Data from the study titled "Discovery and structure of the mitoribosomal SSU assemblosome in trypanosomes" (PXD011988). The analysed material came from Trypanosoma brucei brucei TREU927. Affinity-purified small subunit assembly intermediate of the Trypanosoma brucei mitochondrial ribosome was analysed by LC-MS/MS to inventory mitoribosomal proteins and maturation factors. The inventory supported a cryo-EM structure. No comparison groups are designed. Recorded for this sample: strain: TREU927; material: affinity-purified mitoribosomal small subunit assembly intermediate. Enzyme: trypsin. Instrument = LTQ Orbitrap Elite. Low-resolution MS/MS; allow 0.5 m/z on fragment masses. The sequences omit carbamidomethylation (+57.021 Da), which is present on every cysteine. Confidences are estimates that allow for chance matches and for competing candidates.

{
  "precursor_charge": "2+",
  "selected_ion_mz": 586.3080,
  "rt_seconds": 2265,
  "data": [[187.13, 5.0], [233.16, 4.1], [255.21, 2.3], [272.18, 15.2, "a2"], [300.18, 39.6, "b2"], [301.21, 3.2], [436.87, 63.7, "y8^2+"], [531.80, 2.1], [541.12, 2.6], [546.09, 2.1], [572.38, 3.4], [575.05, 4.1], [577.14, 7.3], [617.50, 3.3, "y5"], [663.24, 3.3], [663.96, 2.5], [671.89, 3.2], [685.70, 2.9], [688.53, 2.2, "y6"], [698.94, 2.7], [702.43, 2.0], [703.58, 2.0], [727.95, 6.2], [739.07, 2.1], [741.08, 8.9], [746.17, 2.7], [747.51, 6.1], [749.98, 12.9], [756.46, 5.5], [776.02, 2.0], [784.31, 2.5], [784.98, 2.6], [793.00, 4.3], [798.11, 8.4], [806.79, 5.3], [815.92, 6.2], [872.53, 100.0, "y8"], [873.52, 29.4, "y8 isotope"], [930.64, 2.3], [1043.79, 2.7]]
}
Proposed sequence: LWPSAEALER, fairly confident
PTMs: none; Elemental formula: C53H82N14O16; Calculated mass: 1170.6033 Da; Backbone bonds with an ion: 3 of 9; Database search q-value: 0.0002; Protein match: ATP-dependent RNA helicase (Tb04.1H19.1490, D6XFK8); Observed mass: 1170.601 Da; Order not shown by the fragments: L1-W2, P3-S4, E6-R10